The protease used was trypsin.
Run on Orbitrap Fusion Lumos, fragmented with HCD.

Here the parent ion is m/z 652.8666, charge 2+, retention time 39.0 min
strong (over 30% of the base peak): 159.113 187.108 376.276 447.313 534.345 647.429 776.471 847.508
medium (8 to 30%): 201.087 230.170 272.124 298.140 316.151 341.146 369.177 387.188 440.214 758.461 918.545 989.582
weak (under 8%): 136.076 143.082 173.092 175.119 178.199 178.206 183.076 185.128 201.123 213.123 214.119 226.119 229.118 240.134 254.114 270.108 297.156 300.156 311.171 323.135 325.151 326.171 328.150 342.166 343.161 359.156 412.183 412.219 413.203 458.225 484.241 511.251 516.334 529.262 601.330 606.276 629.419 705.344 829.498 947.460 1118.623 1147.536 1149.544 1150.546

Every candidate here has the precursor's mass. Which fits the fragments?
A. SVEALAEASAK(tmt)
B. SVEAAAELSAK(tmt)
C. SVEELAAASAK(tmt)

B fits best.

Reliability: confident
Identified fragments: 143.082 AA internal; 159.113 a2; 173.092 EA-CO internal; 183.076 EA-H2O internal; 187.108 b2; 201.087 EA internal; 201.123 LS internal; 214.119 AAA internal; 229.118 VE internal; 230.170 tag ion; 254.114 EAA-H2O internal; 272.124 EAA internal; 298.140 b3-H2O; 300.156 VEA internal; 316.151 b3; 343.161 EAAA internal; 369.177 b4-H2O; 376.276 y1; 387.188 b4; 440.214 b5-H2O; 447.313 y2; 458.225 b5; 511.251 b6-H2O; 516.334 y3-H2O; 529.262 b6; 534.345 y3; 629.419 y4-H2O; 647.429 y4; 758.461 y5-H2O; 776.471 y5; 829.498 y6-H2O; 847.508 y6; 918.545 y7; 989.582 y8; 1118.623 y9